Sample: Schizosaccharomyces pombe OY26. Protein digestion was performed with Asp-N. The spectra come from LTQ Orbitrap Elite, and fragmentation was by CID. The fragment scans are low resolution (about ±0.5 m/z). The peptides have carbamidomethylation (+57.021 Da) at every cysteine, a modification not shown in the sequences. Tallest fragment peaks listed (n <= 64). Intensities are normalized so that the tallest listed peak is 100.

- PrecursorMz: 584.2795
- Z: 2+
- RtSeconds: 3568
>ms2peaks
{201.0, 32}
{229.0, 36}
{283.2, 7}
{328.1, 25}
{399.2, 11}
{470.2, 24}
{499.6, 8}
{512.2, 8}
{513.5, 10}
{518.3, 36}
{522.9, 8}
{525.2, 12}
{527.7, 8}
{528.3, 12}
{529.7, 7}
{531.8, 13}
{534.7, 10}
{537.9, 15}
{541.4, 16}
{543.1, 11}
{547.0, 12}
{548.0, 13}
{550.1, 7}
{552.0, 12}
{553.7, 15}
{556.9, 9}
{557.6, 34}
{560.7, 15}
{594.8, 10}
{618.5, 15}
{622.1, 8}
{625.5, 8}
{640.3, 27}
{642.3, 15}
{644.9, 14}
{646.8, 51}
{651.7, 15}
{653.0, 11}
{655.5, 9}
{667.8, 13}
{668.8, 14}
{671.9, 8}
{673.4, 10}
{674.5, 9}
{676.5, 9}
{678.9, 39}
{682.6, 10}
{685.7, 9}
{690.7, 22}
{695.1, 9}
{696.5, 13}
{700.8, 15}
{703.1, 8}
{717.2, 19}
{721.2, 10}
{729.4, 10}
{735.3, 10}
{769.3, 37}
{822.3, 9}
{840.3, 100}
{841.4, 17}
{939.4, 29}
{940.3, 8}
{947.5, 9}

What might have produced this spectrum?
1. DLVAEKYGADS: 99%

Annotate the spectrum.
201.0  a2
229.0  b2
328.1  b3
399.2  b4
470.2  y9 2+
512.2  y5
528.3  b5
640.3  y6
769.3  y7
822.3  y8-H2O
840.3  y8
841.4  y8 isotope
939.4  y9
940.3  y9 isotope
947.5  b9